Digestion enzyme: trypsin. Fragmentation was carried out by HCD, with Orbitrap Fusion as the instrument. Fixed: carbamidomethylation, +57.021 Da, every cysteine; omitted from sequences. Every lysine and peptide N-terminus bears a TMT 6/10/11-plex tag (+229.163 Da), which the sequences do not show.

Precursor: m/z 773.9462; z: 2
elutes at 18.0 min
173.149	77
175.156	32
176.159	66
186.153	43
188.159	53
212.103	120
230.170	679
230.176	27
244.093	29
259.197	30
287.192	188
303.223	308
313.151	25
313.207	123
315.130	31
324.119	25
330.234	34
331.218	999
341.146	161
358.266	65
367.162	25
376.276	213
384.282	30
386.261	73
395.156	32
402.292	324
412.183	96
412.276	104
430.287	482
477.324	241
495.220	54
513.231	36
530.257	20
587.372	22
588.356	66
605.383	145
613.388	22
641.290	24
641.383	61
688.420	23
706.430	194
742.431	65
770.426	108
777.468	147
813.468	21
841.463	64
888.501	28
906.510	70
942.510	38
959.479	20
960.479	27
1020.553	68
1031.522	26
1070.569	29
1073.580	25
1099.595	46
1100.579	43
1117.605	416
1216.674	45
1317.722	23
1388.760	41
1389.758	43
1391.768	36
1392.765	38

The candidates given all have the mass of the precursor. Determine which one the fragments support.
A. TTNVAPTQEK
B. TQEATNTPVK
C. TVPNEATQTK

Answer: C
Matched b and y ions stand at 4 for A, 3 for B and 16 for C.

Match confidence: very high
Fragment ions:
  212.103 internal PN
  230.170 whole tag
  244.093 internal NE
  303.223 a1
  315.130 internal NEA
  331.218 b1
  341.146 internal PNE
  358.266 y1-H2O
  376.276 y1
  402.292 a2
  412.183 internal PNEA
  412.276 b2-H2O
  430.287 b2
  477.324 y2
  513.231 internal PNEAT
  587.372 y3-H2O
  588.356 y3-NH3
  605.383 y3
  613.388 a4
  641.290 internal PNEATQ
  641.383 b4
  688.420 y4-H2O
  706.430 y4
  742.431 a5
  770.426 b5
  777.468 y5
  813.468 a6
  841.463 b6
  888.501 y6-H2O
  906.510 y6
  942.510 b7
  1020.553 y7
  1070.569 b8
  1099.595 y8-H2O
  1100.579 y8-NH3
  1117.605 y8
  1216.674 y9